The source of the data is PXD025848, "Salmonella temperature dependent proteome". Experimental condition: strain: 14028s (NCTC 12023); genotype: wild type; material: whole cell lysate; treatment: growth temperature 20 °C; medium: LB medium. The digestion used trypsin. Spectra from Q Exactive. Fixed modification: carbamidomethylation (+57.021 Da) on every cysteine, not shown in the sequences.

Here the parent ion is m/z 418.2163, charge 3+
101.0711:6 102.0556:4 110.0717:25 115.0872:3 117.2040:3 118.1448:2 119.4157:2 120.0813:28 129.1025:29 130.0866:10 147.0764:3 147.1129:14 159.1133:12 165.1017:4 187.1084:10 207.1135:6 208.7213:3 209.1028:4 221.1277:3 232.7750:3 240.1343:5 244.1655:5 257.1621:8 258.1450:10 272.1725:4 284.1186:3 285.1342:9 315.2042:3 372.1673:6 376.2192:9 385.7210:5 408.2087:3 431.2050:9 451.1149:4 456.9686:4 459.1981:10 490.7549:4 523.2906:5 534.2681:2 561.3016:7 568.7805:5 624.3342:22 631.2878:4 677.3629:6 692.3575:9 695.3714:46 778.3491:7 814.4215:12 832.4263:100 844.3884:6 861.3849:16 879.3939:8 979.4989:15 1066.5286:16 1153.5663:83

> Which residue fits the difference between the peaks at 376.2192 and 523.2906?
They sit 147.0714 apart, and that matches phenylalanine (F) (residue mass 147.0684).

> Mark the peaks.
y1: 147.1129
y3: 376.2192
y4: 523.2906
y5: 624.3342
y6: 695.3714
y7: 832.4263
y8: 979.4989
y9: 1066.5286
y10: 1153.5663
b2: 187.1084
y1-18: 129.1025
y1-17: 130.0866
y2-18: 257.1621
y2-17: 258.1450
y6-18: 677.3629
y7-18: 814.4215
y7-17^2: 408.2087
a2: 159.1133
int(HA): 209.1028
int(FH): 285.1342
int(SFH): 372.1673
int(SSFH): 459.1981
immonium Q: 101.0711
immonium H: 110.0717
immonium F: 120.0813

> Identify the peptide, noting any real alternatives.
VSSFHATFTQK, 0.99